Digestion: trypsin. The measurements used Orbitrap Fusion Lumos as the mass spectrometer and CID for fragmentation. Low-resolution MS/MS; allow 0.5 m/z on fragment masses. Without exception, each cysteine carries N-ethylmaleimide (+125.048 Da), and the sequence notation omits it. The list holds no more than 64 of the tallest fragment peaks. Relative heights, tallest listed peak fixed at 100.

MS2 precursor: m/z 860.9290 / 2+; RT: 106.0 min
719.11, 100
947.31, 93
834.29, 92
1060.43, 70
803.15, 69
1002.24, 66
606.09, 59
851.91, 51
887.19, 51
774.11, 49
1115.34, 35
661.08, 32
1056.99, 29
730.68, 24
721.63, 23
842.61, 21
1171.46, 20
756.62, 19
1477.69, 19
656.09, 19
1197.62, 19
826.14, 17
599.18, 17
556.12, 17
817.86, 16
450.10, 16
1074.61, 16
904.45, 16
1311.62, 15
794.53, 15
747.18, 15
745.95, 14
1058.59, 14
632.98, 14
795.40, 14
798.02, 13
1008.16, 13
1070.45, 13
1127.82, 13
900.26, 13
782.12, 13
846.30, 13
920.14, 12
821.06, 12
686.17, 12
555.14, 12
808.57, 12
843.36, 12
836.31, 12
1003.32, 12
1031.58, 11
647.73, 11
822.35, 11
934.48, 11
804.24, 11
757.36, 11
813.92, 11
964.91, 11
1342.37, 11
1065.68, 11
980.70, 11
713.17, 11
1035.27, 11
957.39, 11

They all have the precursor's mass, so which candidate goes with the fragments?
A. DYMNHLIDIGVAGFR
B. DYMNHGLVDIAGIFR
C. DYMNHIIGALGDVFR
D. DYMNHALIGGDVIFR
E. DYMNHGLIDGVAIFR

Final answer: A, DYMNHLIDIGVAGFR. b and y ions that find a matching peak: 18 for A, 10 for B, 12 for C, 9 for D and 10 for E.

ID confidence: confident
Annotation:
- y7, 719.11
- y9, 947.31
- y8, 834.29
- y10, 1060.43
- y14^2+, 803.15
- b8, 1002.24
- y6, 606.09
- precursor-H2O^2+, 851.91
- b7, 887.19
- b6, 774.11
- b9, 1115.34
- b5, 661.08
- y11, 1197.62
- y11^2+, 599.18
- y4, 450.10
- y12, 1311.62
- a5, 632.98
- b8 iso1, 1003.32
- b12, 1342.37